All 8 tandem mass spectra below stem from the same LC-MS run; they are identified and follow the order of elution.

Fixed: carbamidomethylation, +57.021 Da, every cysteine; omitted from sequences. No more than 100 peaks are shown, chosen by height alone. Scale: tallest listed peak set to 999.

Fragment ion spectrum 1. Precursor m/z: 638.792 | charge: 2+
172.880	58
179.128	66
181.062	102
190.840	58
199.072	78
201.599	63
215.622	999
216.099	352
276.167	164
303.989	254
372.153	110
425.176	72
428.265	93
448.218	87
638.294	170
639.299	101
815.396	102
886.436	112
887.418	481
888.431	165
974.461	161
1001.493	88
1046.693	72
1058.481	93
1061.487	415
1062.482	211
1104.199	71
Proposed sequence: SQSSPENVGDTR
Chance of being right: 90%
Alternative assignments: none close
Fragment annotation: 199.072 (b_2-NH3) | 216.099 (b_2) | 276.167 (y_2) | 372.153 (b_4-H2O) | 448.218 (y_4) | 887.418 (y_8) | 974.461 (y_9) | 1061.487 (y_10) | 1062.482 (y_10 isotope)

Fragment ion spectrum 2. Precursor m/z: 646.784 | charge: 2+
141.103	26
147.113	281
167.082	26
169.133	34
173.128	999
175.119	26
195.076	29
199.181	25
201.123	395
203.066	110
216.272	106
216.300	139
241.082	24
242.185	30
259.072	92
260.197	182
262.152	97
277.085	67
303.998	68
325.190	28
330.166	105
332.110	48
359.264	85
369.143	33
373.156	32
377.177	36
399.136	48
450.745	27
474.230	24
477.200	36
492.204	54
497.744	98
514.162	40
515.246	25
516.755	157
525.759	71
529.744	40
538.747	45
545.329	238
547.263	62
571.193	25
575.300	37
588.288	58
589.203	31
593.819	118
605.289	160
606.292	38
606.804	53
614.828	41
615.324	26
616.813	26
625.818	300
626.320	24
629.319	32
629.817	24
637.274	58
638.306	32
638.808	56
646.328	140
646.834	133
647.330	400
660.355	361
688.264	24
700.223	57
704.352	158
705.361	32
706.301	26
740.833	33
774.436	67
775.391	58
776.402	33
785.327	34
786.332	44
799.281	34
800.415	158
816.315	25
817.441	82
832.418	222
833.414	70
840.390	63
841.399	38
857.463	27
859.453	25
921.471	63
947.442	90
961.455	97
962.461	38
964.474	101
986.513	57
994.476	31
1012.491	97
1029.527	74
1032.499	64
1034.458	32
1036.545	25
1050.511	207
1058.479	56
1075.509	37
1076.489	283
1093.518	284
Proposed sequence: SDEEGAVLDDSR
Chance of being right: 90%
Alternative assignments: none close
Fragment annotation: 175.119 (y_1) | 203.066 (b_2) | 262.152 (y_2) | 332.110 (b_3) | 377.177 (y_3) | 492.204 (y_4) | 571.193 (b_6-H2O) | 589.203 (b_6) | 605.289 (y_5) | 606.292 (y_5 isotope) | 704.352 (y_6) | 705.361 (y_6 isotope) | 775.391 (y_7) | 832.418 (y_8) | 833.414 (y_8 isotope) | 961.455 (y_9) | 962.461 (y_9 isotope)

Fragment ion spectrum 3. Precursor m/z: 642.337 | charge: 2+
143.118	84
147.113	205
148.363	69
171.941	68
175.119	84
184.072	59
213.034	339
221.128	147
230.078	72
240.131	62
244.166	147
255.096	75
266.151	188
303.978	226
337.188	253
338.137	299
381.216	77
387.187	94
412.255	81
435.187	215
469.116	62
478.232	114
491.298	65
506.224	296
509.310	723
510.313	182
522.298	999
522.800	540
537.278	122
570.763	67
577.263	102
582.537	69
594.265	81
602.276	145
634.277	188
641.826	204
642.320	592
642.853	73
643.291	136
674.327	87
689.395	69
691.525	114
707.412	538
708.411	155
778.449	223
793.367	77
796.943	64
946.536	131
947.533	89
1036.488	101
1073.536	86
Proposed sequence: (pyro)-QEPPAAPTPPPAK
Chance of being right: 99%
Alternative assignments: none close
Fragment annotation: 147.113 (y_1) | 266.151 (int(PPA)) | 337.188 (int(PPAA)) | 338.137 (b_3) | 381.216 (y_8-NH3++) | 412.255 (y_4) | 435.187 (b_4) | 478.232 (a_5) | 506.224 (b_5) | 509.310 (y_5) | 510.313 (y_5 isotope) | 522.298 (y_11++) | 522.800 (y_11++ isotope) | 577.263 (b_6) | 689.395 (y_7-H2O) | 707.412 (y_7) | 708.411 (y_7 isotope) | 778.449 (y_8) | 946.536 (y_10) | 947.533 (y_10 isotope)

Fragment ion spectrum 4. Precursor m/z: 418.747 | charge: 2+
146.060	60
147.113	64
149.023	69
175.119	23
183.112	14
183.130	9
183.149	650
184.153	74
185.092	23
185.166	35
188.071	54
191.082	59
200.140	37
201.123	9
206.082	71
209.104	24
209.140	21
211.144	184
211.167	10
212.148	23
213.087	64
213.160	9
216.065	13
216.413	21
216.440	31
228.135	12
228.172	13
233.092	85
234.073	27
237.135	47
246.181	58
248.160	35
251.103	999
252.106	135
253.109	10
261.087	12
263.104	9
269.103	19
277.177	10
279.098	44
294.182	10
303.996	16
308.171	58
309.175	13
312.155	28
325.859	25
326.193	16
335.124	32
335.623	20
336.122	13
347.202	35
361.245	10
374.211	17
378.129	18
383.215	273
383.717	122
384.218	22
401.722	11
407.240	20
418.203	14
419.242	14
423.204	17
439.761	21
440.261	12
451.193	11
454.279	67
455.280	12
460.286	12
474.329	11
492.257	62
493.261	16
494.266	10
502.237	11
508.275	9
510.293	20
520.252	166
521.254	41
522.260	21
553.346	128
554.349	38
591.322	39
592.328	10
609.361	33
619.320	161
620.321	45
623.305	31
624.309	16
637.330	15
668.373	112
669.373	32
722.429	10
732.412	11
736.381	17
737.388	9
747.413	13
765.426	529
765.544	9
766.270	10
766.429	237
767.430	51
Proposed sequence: NLVYTVK
Chance of being right: 85%
Alternative assignments: NLVSYLK (5%)
The fragments do not clearly separate these candidates.
Fragment annotation (best match): 147.113 (y_1) | 200.140 (a_2) | 228.135 (b_2) | 228.172 (y_2-H2O) | 246.181 (y_2) | 510.293 (y_4) | 609.361 (y_5)
Probable co-eluting peptide: DYPLPDVAHVK (3+, m/z 418.56): 279.098 (b_2) | 454.279 (y_4) | 553.346 (y_5) | 668.373 (y_6) | 765.426 (y_7)

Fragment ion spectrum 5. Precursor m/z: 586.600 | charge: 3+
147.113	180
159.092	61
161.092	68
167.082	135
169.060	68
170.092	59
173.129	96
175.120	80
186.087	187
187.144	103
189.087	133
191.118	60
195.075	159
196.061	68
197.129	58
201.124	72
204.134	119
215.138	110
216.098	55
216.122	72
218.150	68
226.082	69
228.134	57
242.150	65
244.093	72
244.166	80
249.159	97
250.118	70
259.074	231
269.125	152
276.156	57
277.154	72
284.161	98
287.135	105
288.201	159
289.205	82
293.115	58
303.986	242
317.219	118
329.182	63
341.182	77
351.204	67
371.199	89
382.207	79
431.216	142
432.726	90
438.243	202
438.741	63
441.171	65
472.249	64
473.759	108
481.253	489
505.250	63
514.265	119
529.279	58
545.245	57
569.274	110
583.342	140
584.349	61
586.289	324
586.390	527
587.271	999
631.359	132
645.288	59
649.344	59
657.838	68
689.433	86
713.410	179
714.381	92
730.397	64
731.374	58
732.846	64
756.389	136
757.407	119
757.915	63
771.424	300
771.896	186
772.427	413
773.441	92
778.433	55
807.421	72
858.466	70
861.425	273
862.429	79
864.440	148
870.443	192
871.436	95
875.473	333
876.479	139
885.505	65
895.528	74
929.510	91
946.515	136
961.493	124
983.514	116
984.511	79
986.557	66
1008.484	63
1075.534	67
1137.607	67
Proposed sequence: EM(ox)ENYEAPFHYLAK
Chance of being right: 90%
Alternative assignments: none close
Fragment annotation: 147.113 (y_1) | 201.124 (y_2-NH3) | 218.150 (y_2) | 259.074 (b_2-H2O) | 438.243 (y_7++) | 438.741 (y_7++ isotope) | 473.759 (y_8++) | 529.279 (y_9-H2O++) | 631.359 (y_5) | 732.846 (y_12-NH3++) | 778.433 (y_6) | 875.473 (y_7) | 876.479 (y_7 isotope) | 946.515 (y_8)

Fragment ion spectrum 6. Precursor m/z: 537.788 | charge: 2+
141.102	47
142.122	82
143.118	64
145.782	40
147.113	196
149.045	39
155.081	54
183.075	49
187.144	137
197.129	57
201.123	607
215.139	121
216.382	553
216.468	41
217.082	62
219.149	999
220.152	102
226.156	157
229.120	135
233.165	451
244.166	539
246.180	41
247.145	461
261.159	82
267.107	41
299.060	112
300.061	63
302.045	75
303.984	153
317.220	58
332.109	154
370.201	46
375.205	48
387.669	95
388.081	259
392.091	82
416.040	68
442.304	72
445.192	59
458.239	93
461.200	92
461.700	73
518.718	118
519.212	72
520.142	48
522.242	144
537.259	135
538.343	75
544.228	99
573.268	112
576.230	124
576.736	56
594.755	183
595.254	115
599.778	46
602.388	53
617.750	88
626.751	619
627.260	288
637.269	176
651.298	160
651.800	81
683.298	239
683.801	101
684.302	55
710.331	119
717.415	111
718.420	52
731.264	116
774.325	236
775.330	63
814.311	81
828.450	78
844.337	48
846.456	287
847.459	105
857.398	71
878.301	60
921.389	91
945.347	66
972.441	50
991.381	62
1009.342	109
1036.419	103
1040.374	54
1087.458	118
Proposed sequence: DIEDTLAGIK
Chance of being right: 90%
Alternative assignments: none close
Fragment annotation: 147.113 (y_1) | 201.123 (a_2) | 229.120 (b_2) | 317.220 (y_3) | 602.388 (y_6) | 717.415 (y_7) | 718.420 (y_7 isotope) | 828.450 (y_8-H2O) | 846.456 (y_8) | 847.459 (y_8 isotope)

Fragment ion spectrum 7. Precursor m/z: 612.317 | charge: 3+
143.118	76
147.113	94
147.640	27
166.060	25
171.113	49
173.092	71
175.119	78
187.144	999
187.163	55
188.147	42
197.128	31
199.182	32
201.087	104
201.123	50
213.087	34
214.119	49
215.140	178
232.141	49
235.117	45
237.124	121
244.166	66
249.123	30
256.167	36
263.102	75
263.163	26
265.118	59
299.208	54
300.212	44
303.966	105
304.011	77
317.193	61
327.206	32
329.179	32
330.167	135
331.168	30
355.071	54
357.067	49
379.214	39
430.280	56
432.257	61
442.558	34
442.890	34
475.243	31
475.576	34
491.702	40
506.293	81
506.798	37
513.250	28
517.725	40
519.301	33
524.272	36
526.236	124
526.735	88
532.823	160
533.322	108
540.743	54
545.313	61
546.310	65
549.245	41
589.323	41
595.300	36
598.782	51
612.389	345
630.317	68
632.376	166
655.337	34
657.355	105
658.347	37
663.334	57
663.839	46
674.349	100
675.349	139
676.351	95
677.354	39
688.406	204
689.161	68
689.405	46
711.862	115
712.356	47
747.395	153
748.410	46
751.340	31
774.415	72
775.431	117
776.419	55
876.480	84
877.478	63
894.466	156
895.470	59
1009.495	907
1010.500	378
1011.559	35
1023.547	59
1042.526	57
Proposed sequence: EALVPFKDFMQPPTSK
Chance of being right: 90%
Alternative assignments: none close
Fragment annotation: 147.113 (y_1) | 173.092 (a_2) | 201.087 (b_2) | 329.179 (y_6++) | 524.272 (b_9++) | 657.355 (b_6) | 663.334 (y_11++) | 663.839 (y_11++ isotope) | 711.862 (y_12++)
Probable co-eluting peptide: TIDFDSLTVGR (2+, m/z 612.32): 175.119 (y_1) | 215.140 (b_2) | 232.141 (y_2) | 330.167 (b_3) | 432.257 (y_4) | 632.376 (y_6) | 747.395 (y_7) | 894.466 (y_8) | 1009.495 (y_9)

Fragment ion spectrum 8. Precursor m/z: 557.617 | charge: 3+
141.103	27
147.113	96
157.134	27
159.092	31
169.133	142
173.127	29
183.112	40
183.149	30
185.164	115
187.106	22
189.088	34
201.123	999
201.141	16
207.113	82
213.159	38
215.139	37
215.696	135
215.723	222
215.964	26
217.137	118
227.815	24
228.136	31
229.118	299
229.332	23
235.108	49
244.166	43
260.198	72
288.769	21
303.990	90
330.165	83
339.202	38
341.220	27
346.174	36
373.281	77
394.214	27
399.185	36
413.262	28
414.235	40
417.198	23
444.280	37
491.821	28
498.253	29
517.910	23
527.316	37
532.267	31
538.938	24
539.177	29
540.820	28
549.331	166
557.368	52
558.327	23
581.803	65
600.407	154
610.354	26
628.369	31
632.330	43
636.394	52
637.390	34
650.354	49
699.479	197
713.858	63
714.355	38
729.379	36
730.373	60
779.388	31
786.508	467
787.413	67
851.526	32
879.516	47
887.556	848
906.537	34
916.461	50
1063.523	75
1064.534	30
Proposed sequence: IMYTVFEHTFQVR
Chance of being right: 90%
Alternative assignments: none close
Fragment annotation: 217.137 (a_2) | 394.214 (y_6++) | 532.267 (y_8++) | 581.803 (y_9++) | 632.330 (y_10++) | 650.354 (y_5) | 713.858 (y_11++) | 714.355 (y_11++ isotope) | 779.388 (y_12++) | 787.413 (y_6) | 916.461 (y_7) | 1063.523 (y_8) | 1064.534 (y_8 isotope)

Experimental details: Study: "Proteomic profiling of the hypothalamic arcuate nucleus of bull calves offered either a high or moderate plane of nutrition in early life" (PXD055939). Sample species: Bos taurus. For digestion, trypsin was used. Data were collected with HCD fragmentation on Q Exactive HF.